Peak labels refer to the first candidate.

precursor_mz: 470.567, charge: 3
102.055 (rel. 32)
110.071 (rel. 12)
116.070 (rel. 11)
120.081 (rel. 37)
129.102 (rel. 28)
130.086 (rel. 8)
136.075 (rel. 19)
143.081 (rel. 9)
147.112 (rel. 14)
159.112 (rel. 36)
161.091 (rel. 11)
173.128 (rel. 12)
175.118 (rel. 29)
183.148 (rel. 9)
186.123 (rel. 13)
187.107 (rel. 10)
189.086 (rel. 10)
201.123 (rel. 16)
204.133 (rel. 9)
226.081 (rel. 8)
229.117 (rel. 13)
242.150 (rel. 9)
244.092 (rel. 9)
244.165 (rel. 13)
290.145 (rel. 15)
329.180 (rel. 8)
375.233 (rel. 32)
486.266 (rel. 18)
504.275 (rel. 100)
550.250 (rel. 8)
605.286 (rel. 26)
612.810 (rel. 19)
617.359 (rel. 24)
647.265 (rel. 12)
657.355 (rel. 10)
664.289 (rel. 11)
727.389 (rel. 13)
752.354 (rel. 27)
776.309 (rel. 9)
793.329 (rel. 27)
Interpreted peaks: 175.118: y1 +R | 375.233: y3 +SL | 504.275: y4 +E | 617.359: y5 +I | 550.250: b4 | 664.289: b5 +N | 793.329: b6 +E | 486.266: y4-H2O | 647.265: b5-NH3 | 776.309: b6-NH3 | 102.055: imm. E | 136.075: imm. Y
Peptide call: KEYENEIESLR
Conf.: 99%
Molecular formula: C60H96N16O23
Calculated monoisotopic mass: 1408.6834 Da
Explained intensity: 44%
Cleavages seen: 6 of 10
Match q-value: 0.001
Source protein: GRIP and coiled-coil domain-containing protein 2-like (LOC116301995, A0A6P8IJG5)
Specificity: one end was not made by the enzyme
Stretches of unproven order: K1-E4, S9-L10

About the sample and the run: Sample organism: Actinia fragacea. Sample details: extract: SDT buffer protein extract, trypsin digest. Protease used: trypsin. Instrument: Q Exactive HF; fragmentation: HCD.